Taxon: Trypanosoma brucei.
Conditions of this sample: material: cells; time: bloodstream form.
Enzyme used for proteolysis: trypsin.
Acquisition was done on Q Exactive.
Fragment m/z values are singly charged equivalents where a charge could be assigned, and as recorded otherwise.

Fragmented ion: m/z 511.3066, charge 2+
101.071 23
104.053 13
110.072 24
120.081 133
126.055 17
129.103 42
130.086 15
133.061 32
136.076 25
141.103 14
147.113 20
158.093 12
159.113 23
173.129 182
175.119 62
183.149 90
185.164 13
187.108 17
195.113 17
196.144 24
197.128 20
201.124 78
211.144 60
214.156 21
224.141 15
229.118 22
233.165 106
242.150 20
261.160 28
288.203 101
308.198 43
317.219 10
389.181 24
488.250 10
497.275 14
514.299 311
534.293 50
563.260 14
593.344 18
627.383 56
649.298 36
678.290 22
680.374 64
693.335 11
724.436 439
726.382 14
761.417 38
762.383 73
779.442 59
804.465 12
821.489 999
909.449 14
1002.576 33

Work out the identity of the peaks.
y1-17 (158.093); a2 (173.129); y1 (175.119); int(PI-28) (183.149); int(PP) (195.113); int(VP) (197.128); b2 (201.124); int(PI) (211.144); y2 (288.203); int(PPI) (308.198); y4-17 (497.275); y4 (514.299); int(PPIPE) (534.293); y5 (627.383); y6 (724.436); y7-17 (804.465); y7 (821.489)

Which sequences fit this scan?
TVPPIPELR
Estimated probability: 0.99
Other contenders: none in contention

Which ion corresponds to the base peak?
That's y7 at m/z 821.489, in other words the last 7 residues (PPIPELR), charge 1+.

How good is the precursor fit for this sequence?
We calculate m/z 511.3057, so the error is +1.8 ppm.

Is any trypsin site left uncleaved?
No missed sites.